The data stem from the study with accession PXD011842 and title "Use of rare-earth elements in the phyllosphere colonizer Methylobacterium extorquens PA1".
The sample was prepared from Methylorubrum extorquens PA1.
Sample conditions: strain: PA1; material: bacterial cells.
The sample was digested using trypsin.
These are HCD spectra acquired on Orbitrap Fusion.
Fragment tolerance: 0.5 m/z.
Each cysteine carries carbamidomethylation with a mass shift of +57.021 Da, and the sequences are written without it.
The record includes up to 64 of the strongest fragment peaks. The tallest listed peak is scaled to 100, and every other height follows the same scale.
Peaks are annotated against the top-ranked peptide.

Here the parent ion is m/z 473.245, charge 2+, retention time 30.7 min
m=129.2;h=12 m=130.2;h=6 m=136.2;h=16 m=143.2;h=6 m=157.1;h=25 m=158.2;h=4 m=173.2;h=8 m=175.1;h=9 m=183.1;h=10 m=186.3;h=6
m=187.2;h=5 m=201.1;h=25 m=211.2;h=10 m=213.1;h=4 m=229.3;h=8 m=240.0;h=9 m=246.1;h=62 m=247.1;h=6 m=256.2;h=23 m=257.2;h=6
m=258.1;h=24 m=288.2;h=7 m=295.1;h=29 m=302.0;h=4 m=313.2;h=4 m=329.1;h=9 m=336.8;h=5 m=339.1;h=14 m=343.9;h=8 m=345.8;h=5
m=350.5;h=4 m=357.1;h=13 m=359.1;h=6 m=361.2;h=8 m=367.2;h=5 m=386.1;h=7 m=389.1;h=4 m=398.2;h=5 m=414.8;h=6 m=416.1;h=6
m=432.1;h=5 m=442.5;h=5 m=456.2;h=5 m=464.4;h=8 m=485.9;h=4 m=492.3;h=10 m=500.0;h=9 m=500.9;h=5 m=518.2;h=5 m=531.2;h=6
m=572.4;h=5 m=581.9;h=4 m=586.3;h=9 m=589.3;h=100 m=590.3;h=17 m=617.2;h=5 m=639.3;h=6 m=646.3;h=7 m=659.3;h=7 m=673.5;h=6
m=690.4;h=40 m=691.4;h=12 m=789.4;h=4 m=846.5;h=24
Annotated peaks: 129.2 = a2 | 157.1 = b2 | 175.1 = y1 | 246.1 = y2 | 256.2 = b3 | 295.1 = y5(2+) | 339.1 = b4-H2O | 345.8 = y6(2+) | 357.1 = b4 | 361.2 = y3 | 464.4 = p-H2O(2+) | 492.3 = y4 | 589.3 = y5 | 590.3 = y5 13C | 690.4 = y6 | 691.4 = y6 13C | 789.4 = y7 | 846.5 = y8
Peptide: VGVTPMDAR, probability 99%
PTMs: none | Bond coverage: 8 of 8 | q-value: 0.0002 | Observed mass: 944.475 Da | Order taken from the database: none